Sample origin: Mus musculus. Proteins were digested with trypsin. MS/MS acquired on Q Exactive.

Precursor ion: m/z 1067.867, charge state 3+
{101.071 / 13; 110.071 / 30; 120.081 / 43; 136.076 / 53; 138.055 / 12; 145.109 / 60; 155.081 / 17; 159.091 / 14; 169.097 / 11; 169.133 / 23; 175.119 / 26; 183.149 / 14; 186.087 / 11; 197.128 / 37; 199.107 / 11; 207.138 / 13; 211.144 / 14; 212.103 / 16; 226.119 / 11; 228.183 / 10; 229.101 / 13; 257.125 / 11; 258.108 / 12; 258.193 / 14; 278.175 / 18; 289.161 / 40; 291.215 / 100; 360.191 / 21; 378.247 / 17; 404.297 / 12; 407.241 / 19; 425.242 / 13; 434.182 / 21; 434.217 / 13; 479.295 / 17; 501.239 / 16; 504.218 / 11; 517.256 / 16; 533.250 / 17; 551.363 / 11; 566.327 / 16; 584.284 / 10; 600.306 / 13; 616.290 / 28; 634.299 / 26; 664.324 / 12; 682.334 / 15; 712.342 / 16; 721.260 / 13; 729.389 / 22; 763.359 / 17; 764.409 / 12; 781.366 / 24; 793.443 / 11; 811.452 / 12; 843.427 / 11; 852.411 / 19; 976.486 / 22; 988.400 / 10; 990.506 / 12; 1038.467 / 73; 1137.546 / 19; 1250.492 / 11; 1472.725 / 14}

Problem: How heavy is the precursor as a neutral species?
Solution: Computed: 3200.579 Da. Method: (m/z − 1.00728) × 3.

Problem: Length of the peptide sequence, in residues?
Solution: It contains 26 residues.

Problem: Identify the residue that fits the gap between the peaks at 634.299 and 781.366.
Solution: Measured gap 147.067 versus residue mass 147.068: a match to phenylalanine (F).

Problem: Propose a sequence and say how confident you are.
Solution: [+144.1021]-EC[+57.0215]VTFAADVPVYIAGQQAFFNYSTSK[+144.1021]
Estimated probability: 0.99
Close rivals: -

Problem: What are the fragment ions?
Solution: {"291.215": "y1", "378.247": "y2", "479.295": "y3", "566.327": "y4", "729.389": "y5", "843.427": "y6", "990.506": "y7", "434.182": "b2", "533.250": "b3", "634.299": "b4", "781.366": "b5", "852.411": "b6", "1038.467": "b8", "1137.546": "b9", "616.290": "b4-18", "763.359": "b5-18", "169.133": "internal VP-28", "186.087": "internal GQ", "197.128": "internal VP", "257.125": "internal QQ", "258.108": "internal AAD", "360.191": "internal PVY", "101.071": "immonium Q", "120.081": "immonium F", "136.076": "immonium Y", "145.109": "whole tag"}

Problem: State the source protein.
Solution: Heterogeneous nuclear ribonucleoprotein L-like (Hnrnpll, Q921F4), residues 175 to 200.

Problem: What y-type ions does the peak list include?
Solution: y1, y2, y3, y4, y5, y6 and y7.

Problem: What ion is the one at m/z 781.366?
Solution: For m/z 781.366, the assignment is b5: the first 5 residues (ECVTF), charge 1+.

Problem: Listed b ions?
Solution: b2, b3, b4, b5, b6, b8 and b9.